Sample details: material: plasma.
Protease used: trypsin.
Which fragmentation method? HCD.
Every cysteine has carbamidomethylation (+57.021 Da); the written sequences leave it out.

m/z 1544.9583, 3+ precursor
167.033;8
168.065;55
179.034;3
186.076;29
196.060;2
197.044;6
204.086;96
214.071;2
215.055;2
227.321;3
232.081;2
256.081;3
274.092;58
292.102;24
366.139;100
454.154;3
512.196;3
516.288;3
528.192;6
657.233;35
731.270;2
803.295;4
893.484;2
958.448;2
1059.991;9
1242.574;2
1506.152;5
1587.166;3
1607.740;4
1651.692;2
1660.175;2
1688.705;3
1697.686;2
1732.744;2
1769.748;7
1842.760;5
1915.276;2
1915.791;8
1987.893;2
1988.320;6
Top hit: no confident match
Neutral mass: 4631.853 Da